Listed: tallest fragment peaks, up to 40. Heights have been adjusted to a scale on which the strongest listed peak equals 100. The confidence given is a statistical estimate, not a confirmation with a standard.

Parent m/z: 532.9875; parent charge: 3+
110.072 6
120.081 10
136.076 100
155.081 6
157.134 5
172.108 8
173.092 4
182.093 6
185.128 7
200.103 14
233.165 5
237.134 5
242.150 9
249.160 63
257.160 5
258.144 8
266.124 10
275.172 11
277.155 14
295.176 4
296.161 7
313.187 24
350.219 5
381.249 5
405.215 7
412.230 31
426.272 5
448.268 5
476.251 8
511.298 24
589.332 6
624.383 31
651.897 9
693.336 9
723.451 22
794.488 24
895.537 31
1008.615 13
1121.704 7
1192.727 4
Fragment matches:
* 275.172 = y2 +QK
* 412.230 = y3 +H
* 511.298 = y4 +V
* 624.383 = y5 +I
* 723.451 = y6 +V
* 794.488 = y7 +A
* 895.537 = y8 +T
* 448.268 = y8++
* 1008.615 = y9 +L
* 1121.704 = y10 +L
* 277.155 = b2 +YL
* 405.215 = b3 +Q
* 476.251 = b4 +A
* 589.332 = b5 +L
* 257.160 = y2-H2O
* 258.144 = y2-NH3
* 651.897 = y12-H2O++
* 249.160 = a2
* 155.081 = internal TA-H2O
* 157.134 = internal AL-CO
* 172.108 = internal QA-CO
* 173.092 = internal TA
* 185.128 = internal AL
* 200.103 = internal QA
* 237.134 = internal VH
* 242.150 = internal LQ
* 266.124 = internal HQ
* 313.187 = internal LQA
* 350.219 = internal IVH
* 426.272 = internal LQAL
* 110.072 = immonium H
* 136.076 = immonium Y
Sequence: YLQALLTAVIVHQK - very high, 99%
Modifications: none; Intensity explained: 91%; Backbone bonds with an ion: 11 of 13; Organism: Mus musculus; Neutral mass: 1595.941 Da; Stretches of unproven order: Y1-L2, Q13-K14

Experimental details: Species sampled: Mus musculus. Sample details: strain: NRAS-mutated mouse melanoma cells; material: cultured melanoma cells; medium: HAM F-12 with 10% fetal bovine serum; extract: anti-ARAF immunoprecipitation, on-bead tryptic digest. The sample was digested using trypsin. Instrument and fragmentation method: Q Exactive HF-X, HCD.